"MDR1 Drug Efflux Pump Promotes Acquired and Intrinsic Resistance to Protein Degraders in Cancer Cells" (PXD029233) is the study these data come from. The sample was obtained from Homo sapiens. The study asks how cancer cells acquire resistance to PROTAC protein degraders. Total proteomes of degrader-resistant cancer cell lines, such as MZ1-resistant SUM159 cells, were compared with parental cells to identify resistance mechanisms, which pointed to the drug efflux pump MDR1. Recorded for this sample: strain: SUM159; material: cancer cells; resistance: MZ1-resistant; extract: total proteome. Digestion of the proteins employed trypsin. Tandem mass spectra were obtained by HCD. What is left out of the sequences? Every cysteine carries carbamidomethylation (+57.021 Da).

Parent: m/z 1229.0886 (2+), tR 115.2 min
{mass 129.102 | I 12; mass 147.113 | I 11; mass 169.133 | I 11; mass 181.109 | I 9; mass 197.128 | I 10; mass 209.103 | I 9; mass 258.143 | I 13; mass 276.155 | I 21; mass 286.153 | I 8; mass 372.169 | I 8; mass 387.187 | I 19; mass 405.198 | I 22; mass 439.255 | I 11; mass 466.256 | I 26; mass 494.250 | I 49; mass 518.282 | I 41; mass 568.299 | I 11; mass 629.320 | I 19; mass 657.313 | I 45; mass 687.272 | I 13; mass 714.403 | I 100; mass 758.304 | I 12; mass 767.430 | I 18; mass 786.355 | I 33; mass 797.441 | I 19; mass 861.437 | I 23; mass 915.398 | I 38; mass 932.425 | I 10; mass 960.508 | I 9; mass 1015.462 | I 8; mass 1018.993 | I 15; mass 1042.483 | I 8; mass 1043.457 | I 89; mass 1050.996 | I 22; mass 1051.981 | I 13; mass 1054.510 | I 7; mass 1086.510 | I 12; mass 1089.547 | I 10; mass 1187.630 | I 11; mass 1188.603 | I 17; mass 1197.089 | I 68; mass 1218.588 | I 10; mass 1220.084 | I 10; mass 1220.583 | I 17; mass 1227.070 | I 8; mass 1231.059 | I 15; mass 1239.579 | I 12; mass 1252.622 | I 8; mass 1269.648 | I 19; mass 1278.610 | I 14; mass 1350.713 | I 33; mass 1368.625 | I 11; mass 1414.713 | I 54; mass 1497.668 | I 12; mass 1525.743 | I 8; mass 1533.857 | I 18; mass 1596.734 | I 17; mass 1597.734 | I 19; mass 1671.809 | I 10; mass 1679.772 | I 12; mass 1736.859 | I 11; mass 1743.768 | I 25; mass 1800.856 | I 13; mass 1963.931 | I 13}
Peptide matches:
#1 VWAHYEEQPVEEVM[+15.9949]PVLEEK | confident
Modifications: oxidation on M14
Formula: C111H165N25O36S
Theoretical neutral mass: 2456.1570 Da
Matched intensity: 86%
Bond coverage: 16 of 19
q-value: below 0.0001
From protein: Staphylococcal nuclease domain-containing protein 1 (SND1, Q7KZF4)
Position in protein: 657-676
Precursor neutral mass: 2456.163 Da
Stretches of unproven order: V1-W2, P9-V10, P15-V16
Identified fragments:
- y6, 714.403
- b8, 1043.457
- p-CH4SO^2, 1197.089
- y12, 1414.713
- b4, 494.250
- b5, 657.313
- y4, 518.282
- b7, 915.398
- b6, 786.355
- y12-CH4SO, 1350.713
- a4, 466.256
- b14, 1743.768
- y7, 861.437
- y3, 405.198
- y17^2, 1050.996
- y2, 276.155
- y3-H2O, 387.187
- a5, 629.320
- y7-CH4SO, 797.441
- b13 iso1, 1597.734
- p-H2O^2 iso1, 1220.583
- b13, 1596.734
- y17-CH4SO^2, 1018.993
- y15, 1800.856
- y16, 1963.931
- y2-H2O, 258.143
- y1-H2O, 129.102
- b10, 1239.579
- y18^2, 1086.510
- b14-CH4SO, 1679.772
- b12, 1497.668
- int. PVLEE, 568.299
- b11, 1368.625
- y1, 147.113
- int. PV-CO, 169.133
- y15-CH4SO, 1736.859
- int. PVLE, 439.255
- y10, 1218.588
- int. PV, 197.128
- p-H2O^2, 1220.084
- y9, 1089.547
- y14, 1671.809
- int. AH, 209.103
- int. AH-CO, 181.109
- y8, 960.508
- b2, 286.153
- int. AHY, 372.169
- y17-NH3^2, 1042.483
- y13-NH3, 1525.743
- a8, 1015.462
- y18-CH4SO^2, 1054.510